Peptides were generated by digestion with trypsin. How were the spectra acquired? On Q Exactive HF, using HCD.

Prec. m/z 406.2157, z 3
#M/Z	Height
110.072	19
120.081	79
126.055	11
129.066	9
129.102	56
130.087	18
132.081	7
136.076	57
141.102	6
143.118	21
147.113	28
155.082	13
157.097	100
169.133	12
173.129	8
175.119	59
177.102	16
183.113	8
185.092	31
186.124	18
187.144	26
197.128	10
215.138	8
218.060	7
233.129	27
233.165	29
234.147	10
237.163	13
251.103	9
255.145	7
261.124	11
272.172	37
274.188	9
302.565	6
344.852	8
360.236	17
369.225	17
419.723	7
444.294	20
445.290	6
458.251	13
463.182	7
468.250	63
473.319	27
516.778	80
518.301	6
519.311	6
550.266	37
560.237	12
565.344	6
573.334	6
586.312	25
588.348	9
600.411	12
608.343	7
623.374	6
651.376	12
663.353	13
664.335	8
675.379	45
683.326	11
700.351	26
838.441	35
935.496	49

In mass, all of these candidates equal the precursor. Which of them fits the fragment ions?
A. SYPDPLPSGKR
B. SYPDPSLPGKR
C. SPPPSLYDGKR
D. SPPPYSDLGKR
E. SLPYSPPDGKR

Choice D, SPPPYSDLGKR. Matched fragment ions of the b and y series: 5 for A, 5 for B, 8 for C, 12 for D and 2 for E.

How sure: confident, 99%
Fragment assignments: 157.097: a2, 516.778: y9++, 468.250: y8++, 175.119: y1, 136.076: immonium Y, 935.496: y8, 675.379: y6, 838.441: y7, 185.092: b2, 233.129: PY-CO internal, 473.319: y4, 186.124: GK internal, 360.236: y3, 237.163: y4++, 560.237: PPYSD internal, 261.124: PY internal, 251.103: YS internal, 588.348: y5, 344.852: y9+++, 463.182: PYSD internal, 419.723: y7++